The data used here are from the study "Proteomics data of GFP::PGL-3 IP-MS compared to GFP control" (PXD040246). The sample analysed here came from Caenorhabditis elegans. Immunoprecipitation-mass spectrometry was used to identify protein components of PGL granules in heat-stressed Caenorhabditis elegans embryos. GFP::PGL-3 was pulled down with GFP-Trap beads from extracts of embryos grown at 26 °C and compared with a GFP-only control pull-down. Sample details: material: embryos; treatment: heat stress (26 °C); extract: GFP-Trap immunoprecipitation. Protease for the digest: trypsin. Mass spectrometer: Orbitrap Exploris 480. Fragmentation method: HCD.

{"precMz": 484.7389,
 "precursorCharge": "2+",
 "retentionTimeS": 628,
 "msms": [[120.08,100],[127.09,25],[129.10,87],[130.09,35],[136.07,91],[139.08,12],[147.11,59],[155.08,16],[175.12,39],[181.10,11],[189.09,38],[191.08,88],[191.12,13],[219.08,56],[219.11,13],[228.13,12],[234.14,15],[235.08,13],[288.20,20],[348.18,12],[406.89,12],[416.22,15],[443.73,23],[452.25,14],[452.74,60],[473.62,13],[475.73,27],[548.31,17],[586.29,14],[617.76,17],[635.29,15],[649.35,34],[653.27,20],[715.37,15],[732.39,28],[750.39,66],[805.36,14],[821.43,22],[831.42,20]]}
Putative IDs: {"M(+15.99)ATTSLNSK": "99%"}
Calculated monoisotopic mass: 967.4644 Da | Precursor mass error: -1.2 ppm | Matched intensity: 52% | Cleavages seen: 7 of 8 | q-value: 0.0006 | Source protein: T-complex protein 1 subunit delta (cct-4, P47208) | Protein's organism: Caenorhabditis elegans | Residues whose order the peaks leave open: S5-L6
Annotated peaks:
y1-H2O 129.10
y1-NH3 130.09
y1 147.11
b2-CH4SO 155.08
a2 191.08
b2 219.08
y2 234.14
y3 348.18
prec-CH4SO^2 452.74
prec-H2O^2 475.73
y5 548.31
y6 649.35
y7-H2O 732.39
y7 750.39
y8 821.43